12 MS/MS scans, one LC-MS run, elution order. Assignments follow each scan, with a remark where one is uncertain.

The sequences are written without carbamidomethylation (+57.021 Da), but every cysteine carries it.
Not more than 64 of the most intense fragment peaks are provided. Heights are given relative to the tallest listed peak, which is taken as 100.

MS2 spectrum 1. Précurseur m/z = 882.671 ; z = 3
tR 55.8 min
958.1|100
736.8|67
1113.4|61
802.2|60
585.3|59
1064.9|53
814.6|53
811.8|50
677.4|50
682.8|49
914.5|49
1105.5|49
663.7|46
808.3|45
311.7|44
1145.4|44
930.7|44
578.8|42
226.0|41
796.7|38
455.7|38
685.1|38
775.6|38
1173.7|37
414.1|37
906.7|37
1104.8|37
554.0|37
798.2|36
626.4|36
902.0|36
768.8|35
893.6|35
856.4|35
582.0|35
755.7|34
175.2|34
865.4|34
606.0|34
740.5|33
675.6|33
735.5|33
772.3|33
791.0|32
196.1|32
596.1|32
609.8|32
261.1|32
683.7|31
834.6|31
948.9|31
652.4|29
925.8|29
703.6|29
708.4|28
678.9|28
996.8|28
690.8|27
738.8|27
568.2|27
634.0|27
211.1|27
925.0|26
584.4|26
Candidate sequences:
- SSS(+79.97)PTLSTS(+79.97)QNHNSEDNDDASHR (confidence 15%)
- SSS(+79.97)PTLS(+79.97)TSQNHNSEDNDDASHR (confidence 10%)
- SSS(+79.97)PTLST(+79.97)SQNHNSEDNDDASHR (confidence 5%)
- S(+79.97)SS(+79.97)PTLSTSQNHNSEDNDDASHR (confidence 5%)
- none of these (confidence 65%)
Same sequence; the site is what is uncertain.
Peak labels (first sequence): 175.2: y1, 585.3: y5, 814.6: y7, 1145.4: y10, 755.7: y13(2+), 1104.8: y19(2+), 568.2: y5-NH3, 925.0: b17-H3PO4(2+)

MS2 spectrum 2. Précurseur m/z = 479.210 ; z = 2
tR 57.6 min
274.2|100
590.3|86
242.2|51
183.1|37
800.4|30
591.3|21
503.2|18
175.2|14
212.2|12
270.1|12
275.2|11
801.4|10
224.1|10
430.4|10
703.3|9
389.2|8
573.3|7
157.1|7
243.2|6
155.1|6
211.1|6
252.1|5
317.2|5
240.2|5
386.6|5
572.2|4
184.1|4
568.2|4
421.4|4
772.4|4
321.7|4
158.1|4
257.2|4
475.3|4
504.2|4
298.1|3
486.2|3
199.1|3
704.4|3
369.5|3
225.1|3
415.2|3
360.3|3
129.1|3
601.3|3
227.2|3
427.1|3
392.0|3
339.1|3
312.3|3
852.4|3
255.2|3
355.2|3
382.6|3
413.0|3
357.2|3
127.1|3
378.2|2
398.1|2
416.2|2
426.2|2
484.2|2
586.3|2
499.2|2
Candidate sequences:
- SS(+79.97)LSNDVR (confidence 80%)
- S(+79.97)SLSNDVR (confidence 15%)
Same sequence; the site is what is uncertain.
Protein match: ADP-ribosylation factor guanine nucleotide-exchange factor SEC7 (SEC7, P11075)
Taxon: Saccharomyces cerevisiae
Peak labels (first sequence): 175.2: y1, 274.2: y2, 389.2: y3, 503.2: y4, 590.3: y5, 703.3: y6, 255.2: b2, 257.2: y2-NH3, 486.2: y4-NH3, 572.2: y5-H2O, 573.3: y5-NH3, 772.4: y7-H3PO4, 852.4: y7-H2O, 270.1: b3-H3PO4, 357.2: b4-H3PO4, 586.3: b6-H3PO4, 430.4: p-H3PO4(2+), 504.2: y4+i, 591.3: y5+i, 704.4: y6+i

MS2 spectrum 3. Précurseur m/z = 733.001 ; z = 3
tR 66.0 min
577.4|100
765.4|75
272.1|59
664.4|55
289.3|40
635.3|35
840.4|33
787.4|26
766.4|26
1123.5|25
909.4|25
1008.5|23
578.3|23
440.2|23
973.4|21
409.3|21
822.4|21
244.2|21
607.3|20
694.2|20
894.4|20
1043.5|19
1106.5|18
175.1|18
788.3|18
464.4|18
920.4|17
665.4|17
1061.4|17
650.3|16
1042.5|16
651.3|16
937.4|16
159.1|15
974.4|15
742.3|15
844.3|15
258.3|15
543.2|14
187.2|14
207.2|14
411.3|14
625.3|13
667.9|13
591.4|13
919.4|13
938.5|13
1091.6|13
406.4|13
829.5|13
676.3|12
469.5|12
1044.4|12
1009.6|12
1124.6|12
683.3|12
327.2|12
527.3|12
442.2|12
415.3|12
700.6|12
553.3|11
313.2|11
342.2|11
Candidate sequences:
- TRS(+79.97)LSSQSFDNETSPAHPR (confidence 85%)
- TRSLS(+79.97)SQSFDNETSPAHPR (confidence 10%)
Same sequence; the site is what is uncertain.
Protein match: Protein VHS2 (VHS2, P40463)
Taxon: Saccharomyces cerevisiae
Peak labels (first sequence): 175.1: y1, 272.1: y2, 409.3: y3, 577.4: y5, 289.3: y5(2+), 664.4: y6, 765.4: y7, 894.4: y8, 1008.5: y9, 1123.5: y10, 635.3: y11(2+), 258.3: b2, 625.3: b5, 313.2: b5(2+), 840.4: b7, 464.4: b8(2+), 1106.5: y10-NH3, 327.2: b3-H3PO4, 440.2: b4-H3PO4, 527.3: b5-H3PO4, 607.3: b5-H2O, 822.4: b7-H2O, 829.5: b8-H3PO4, 909.4: b8-H2O, 415.3: b8-H3PO4(2+), 1091.6: b10-H3PO4, 667.9: b12-H3PO4(2+), 700.6: p-H3PO4(3+), 578.3: y5+i, 665.4: y6+i, 766.4: y7+i, 1009.6: y9+i, 1124.6: y10+i

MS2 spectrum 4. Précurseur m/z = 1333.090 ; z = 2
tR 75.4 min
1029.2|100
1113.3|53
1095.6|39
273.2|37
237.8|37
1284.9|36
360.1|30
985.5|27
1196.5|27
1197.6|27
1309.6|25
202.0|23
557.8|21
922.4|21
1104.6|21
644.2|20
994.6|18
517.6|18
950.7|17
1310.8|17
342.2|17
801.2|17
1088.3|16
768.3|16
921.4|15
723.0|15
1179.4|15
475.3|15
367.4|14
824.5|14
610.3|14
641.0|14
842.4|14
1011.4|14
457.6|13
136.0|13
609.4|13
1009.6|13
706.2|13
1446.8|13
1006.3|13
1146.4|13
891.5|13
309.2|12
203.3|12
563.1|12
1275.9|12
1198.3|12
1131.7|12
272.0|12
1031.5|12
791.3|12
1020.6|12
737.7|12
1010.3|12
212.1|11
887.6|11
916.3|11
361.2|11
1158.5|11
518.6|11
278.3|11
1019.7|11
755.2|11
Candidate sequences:
- NSAAPAS(+79.97)PLSNEHITSSTNSGSDANR (confidence 60%)
- NSAAPASPLS(+79.97)NEHITSSTNSGSDANR (confidence 35%)
Same sequence; the site is what is uncertain.
Protein match: Target of rapamycin complex 1 subunit TCO89 (TCO89, Q08921)
Taxon: Saccharomyces cerevisiae
Peak labels (first sequence): 360.1: y3, 475.3: y4, 706.2: y7, 921.4: y9, 1095.6: y11, 1196.5: y12, 1309.6: y13, 1446.8: y14, 1113.3: y21(2+), 202.0: b2, 273.2: b3, 342.2: y3-H2O, 1179.4: y12-NH3, 791.3: b9-H3PO4

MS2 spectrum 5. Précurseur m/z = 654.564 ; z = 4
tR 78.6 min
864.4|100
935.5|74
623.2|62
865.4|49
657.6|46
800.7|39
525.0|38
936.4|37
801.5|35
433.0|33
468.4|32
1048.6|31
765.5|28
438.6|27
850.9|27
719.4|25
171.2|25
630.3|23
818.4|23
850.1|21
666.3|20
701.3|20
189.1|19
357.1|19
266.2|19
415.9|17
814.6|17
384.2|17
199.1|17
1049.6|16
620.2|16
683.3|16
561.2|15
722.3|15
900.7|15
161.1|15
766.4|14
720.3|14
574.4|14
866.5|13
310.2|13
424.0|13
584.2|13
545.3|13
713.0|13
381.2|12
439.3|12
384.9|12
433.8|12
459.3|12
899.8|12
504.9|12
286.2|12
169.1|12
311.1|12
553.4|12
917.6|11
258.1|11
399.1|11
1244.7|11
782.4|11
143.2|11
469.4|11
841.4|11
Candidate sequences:
- TSSSAEGVVVASES(+79.97)PVIAPHGSSHSR (confidence 70%)
- TSSSAEGVVVAS(+79.97)ESPVIAPHGSSHSR (confidence 30%)
Same sequence; the site is what is uncertain.
Protein match: Phosphate system positive regulatory protein PHO4 (PHO4, P07270)
Taxon: Saccharomyces cerevisiae
Peak labels (first sequence): 630.3: y6, 384.2: y7(2+), 864.4: y8, 433.0: y8(2+), 935.5: y9, 468.4: y9(2+), 1048.6: y10, 525.0: y10(2+), 574.4: y11(2+), 1244.7: y12, 623.2: y12(2+), 850.1: y16(2+), 666.3: y19(3+), 189.1: b2, 620.2: b7, 719.4: b8, 818.4: b9, 917.6: b10, 657.6: y13-H3PO4(2+), 765.5: y15-H3PO4(2+), 171.2: b2-H2O, 258.1: b3-H2O, 545.3: b6-H2O, 701.3: b8-H2O, 161.1: a2, 814.6: y15(2+) or b25(3+), 720.3: b8+i, 865.4: y8+i, 936.4: y9+i, 1049.6: y10+i

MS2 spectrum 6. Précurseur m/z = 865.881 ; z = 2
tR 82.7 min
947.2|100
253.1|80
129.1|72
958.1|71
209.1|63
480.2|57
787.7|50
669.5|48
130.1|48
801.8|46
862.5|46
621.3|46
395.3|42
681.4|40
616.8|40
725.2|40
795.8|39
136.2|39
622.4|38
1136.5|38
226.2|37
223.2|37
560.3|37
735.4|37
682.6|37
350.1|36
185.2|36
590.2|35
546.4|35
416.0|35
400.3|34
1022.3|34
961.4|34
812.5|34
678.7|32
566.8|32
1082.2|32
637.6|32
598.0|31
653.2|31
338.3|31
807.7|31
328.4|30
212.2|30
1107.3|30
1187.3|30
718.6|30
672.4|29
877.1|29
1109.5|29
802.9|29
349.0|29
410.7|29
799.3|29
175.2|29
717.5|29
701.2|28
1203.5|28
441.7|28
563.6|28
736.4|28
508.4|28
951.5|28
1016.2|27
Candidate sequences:
- HDNLSSSSS(+79.97)DIIYGR (confidence 30%)
- HDNLSS(+79.97)SSSDIIYGR (confidence 25%)
- HDNLS(+79.97)SSSSDIIYGR (confidence 20%)
- HDNLSSS(+79.97)SSDIIYGR (confidence 15%)
- none of these (confidence 10%)
Same sequence; the site is what is uncertain.
Protein match: Protein CCC1 (CCC1, P47818)
Taxon: Saccharomyces cerevisiae
Peak labels (first sequence): 175.2: y1, 395.3: y3, 508.4: y4, 621.3: y5, 253.1: b2, 480.2: b4, 349.0: b3-H2O, 563.6: b11-H3PO4(2+), 136.2: Y immonium

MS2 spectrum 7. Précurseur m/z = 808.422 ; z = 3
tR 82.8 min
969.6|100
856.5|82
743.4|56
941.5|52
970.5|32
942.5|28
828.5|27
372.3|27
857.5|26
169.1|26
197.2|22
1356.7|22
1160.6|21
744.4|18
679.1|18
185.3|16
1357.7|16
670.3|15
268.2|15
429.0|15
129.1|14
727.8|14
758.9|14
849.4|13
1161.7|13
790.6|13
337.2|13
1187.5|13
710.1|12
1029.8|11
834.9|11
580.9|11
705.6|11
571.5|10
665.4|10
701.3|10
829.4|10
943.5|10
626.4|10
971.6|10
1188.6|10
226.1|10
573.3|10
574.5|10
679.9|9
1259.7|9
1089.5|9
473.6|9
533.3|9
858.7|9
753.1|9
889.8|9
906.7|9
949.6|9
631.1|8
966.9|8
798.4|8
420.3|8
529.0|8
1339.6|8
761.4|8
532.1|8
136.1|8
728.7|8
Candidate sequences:
- RNQSSLGLIPVAS(+79.97)ATSNTSSPKK (confidence 45%)
- RNQSSLGLIPVASATS(+79.97)NTSSPKK (confidence 30%)
- RNQSSLGLIPVASAT(+79.97)SNTSSPKK (confidence 15%)
- RNQSSLGLIPVASATSNTSS(+79.97)PKK (confidence 10%)
Same sequence; the site is what is uncertain.
Protein match: Vacuolar membrane protein YNL058C (YNL058C, P53947)
Taxon: Saccharomyces cerevisiae
Peak labels (first sequence): 372.3: y3, 761.4: y7, 949.6: y9, 1187.5: y11, 727.8: y14(2+), 136.1: b2(2+), 573.3: b5, 743.4: b7, 856.5: b8, 429.0: b8(2+), 1089.5: y11-H3PO4, 1160.6: y12-H3PO4, 580.9: y12-H3PO4(2+), 1259.7: y13-H3PO4, 1339.6: y13-H2O, 1356.7: y14-H3PO4, 828.5: a8, 941.5: a9, 129.1: a1 or y1-H2O, 679.1: y14-H3PO4(2+) or y13(2+), 969.6: y19(2+) or b9, 857.5: b8+i, 1161.7: y12-H3PO4+i, 1188.6: y11+i

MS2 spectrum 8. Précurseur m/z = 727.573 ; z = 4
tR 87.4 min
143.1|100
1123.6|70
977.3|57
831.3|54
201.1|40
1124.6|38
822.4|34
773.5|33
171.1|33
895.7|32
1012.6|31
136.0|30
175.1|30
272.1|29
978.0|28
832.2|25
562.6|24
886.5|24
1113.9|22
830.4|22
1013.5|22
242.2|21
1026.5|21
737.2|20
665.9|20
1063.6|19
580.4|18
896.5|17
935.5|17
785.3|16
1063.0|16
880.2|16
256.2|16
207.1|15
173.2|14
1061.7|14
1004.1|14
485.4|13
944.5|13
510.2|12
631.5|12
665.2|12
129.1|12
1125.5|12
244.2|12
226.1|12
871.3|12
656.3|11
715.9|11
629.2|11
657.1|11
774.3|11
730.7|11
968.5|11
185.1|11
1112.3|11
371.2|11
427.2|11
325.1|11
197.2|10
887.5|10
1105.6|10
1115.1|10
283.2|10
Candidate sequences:
- GLAEAAATTAYEDSES(+79.97)HPQIEEQSHR (confidence 85%)
- GLAEAAATTAYEDS(+79.97)ESHPQIEEQSHR (confidence 15%)
Same sequence; the site is what is uncertain.
Protein match: Nuclear migration protein NUM1 (NUM1, Q00402)
Taxon: Saccharomyces cerevisiae
Peak labels (first sequence): 175.1: y1, 656.3: y5, 785.3: y6, 1026.5: y8, 1123.6: y9, 822.4: y13(2+), 880.2: y14(2+), 944.5: y15(2+), 1112.3: y18(2+), 171.1: b2, 242.2: b3, 371.2: b4, 510.2: y4-NH3, 1105.6: y9-H2O, 773.5: y13-H3PO4(2+), 895.7: y15-H3PO4(2+), 935.5: y15-H2O(2+), 977.3: y16-H3PO4(2+), 1012.6: y17-H3PO4(2+), 1063.0: y18-H3PO4(2+), 143.1: a2, 1061.7: y17(2+) or b20(2+), 136.0: Y immonium, 1124.6: y9+i

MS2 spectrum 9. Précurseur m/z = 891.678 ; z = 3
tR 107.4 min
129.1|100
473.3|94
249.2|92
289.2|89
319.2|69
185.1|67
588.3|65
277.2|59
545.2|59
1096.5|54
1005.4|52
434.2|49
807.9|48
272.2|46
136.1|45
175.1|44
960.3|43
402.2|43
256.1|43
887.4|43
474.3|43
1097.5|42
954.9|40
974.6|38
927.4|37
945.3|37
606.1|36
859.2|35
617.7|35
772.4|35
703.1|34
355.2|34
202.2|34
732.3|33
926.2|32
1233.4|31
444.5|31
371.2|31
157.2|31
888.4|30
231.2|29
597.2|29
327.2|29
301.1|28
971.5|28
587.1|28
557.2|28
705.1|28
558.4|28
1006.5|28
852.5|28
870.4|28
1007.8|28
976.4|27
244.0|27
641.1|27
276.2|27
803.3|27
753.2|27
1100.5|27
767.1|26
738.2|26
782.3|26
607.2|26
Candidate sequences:
- FKLS(+79.97)DDDSDIENDNDS(+79.97)DDAINR (confidence 65%)
- FKLSDDDS(+79.97)DIENDNDS(+79.97)DDAINR (confidence 35%)
Same sequence; the site is what is uncertain.
Protein match: GSY2-interacting protein PIG2 (PIG2, P40187)
Taxon: Saccharomyces cerevisiae
Peak labels (first sequence): 175.1: y1, 289.2: y2, 402.2: y3, 473.3: y4, 588.3: y5, 870.4: y7, 276.2: b2, 157.2: y1-H2O, 772.4: y7-H3PO4, 371.2: b3-H2O, 803.3: b7-H3PO4, 1005.4: b9-H3PO4, 859.2: p-H3PO4(3+), 1006.5: b9-H3PO4+i

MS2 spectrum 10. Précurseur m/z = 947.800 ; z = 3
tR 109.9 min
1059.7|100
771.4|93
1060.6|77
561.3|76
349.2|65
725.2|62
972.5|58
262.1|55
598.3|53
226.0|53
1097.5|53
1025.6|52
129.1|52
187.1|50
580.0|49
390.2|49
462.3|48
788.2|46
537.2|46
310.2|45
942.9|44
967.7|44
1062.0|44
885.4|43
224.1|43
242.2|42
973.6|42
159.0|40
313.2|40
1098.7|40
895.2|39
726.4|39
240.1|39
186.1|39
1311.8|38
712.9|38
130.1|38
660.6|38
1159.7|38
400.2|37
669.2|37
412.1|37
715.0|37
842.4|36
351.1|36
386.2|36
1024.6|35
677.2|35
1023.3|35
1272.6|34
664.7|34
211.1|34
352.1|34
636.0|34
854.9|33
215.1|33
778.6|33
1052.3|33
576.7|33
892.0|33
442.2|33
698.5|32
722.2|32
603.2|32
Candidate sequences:
- ATSVSTS(+79.97)PKLEEQMNVSSNPIVLSDK (confidence 35%)
- ATS(+79.97)VSTSPKLEEQMNVSSNPIVLSDK (confidence 25%)
- AT(+79.97)SVSTSPKLEEQMNVSSNPIVLSDK (confidence 15%)
- ATSVS(+79.97)TSPKLEEQMNVSSNPIVLSDK (confidence 10%)
Same sequence; the site is what is uncertain.
Protein match: Protein STB3 (STB3, Q12427)
Taxon: Saccharomyces cerevisiae
Peak labels (first sequence): 262.1: y2, 349.2: y3, 462.3: y4, 561.3: y5, 771.4: y7, 885.4: y8, 972.5: y9, 1059.7: y10, 1272.6: y12, 842.4: b15(2+), 892.0: b16(2+), 129.1: y1-H2O, 242.2: b3-H2O, 973.6: y9+i, 1060.6: y10+i

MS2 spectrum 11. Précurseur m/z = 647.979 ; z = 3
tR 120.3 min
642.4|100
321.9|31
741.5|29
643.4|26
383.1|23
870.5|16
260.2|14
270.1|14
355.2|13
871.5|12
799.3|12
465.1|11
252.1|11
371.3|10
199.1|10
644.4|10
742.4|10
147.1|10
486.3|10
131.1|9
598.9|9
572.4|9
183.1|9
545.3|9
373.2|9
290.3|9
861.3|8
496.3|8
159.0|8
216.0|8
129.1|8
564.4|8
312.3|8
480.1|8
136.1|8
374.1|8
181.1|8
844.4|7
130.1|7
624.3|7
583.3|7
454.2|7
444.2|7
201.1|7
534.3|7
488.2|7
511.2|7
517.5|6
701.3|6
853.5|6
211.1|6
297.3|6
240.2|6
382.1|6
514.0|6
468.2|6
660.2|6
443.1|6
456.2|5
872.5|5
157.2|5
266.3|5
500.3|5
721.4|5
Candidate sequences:
- ASQSS(+79.97)DSESIEVPTAILK (confidence 35%)
- ASQS(+79.97)SDSESIEVPTAILK (confidence 30%)
- ASQSSDS(+79.97)ESIEVPTAILK (confidence 20%)
- ASQSSDSES(+79.97)IEVPTAILK (confidence 10%)
Same sequence; the site is what is uncertain.
Protein match: Intermembrane lipid transfer protein VPS13 (VPS13, Q07878)
Taxon: Saccharomyces cerevisiae
Peak labels (first sequence): 147.1: y1, 260.2: y2, 373.2: y3, 545.3: y5, 642.4: y6, 321.9: y6(2+), 741.5: y7, 371.3: y7(2+), 870.5: y8, 159.0: b2, 480.1: b9(2+), 129.1: y1-H2O, 355.2: y3-H2O, 853.5: y8-NH3, 270.1: b3-NH3, 443.1: b5-H3PO4, 861.3: b9-H3PO4, 131.1: a2, 643.4: y6+i, 742.4: y7+i

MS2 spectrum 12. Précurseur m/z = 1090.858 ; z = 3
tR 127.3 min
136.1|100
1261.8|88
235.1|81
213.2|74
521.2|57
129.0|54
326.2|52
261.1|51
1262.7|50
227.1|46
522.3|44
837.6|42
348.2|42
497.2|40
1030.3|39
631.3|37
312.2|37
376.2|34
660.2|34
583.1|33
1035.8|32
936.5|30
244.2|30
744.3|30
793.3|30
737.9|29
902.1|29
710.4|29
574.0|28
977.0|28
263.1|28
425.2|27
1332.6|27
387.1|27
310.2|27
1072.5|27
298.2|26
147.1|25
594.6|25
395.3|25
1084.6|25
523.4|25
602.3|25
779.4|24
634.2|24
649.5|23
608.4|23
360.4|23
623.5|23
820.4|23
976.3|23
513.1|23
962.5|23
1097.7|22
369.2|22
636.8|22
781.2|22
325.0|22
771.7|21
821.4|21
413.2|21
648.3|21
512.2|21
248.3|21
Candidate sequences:
- YVPDVTYTLCGT(+79.97)PDYIAPEVVSTKPYNK (confidence 70%)
- YVPDVTYTLCGTPDY(+79.97)IAPEVVSTKPYNK (confidence 20%)
- YVPDVTYT(+79.97)LCGTPDYIAPEVVSTKPYNK (confidence 5%)
Same sequence; the site is what is uncertain.
Peak labels (first sequence): 147.1: y1, 261.1: y2, 521.2: y4, 649.5: y5, 837.6: y7, 936.5: y8, 1035.8: y9, 583.1: y10(2+), 1261.8: y11, 1332.6: y12, 1030.3: y18(2+), 263.1: b2, 360.4: b3, 129.0: y1-H2O, 902.1: y16-H2O(2+), 235.1: a2, 631.3: y5-H2O or y11(2+), 820.4: b7-H2O or y7-NH3, 136.1: Y immonium, 1262.7: y11+i

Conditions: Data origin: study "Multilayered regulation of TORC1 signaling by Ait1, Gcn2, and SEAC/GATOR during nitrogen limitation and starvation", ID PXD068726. Sample origin: Saccharomyces cerevisiae. The protein sample was treated with trypsin for digestion. The measurements were made on Orbitrap Fusion Lumos. Expect fragment mass errors of up to 0.5 m/z.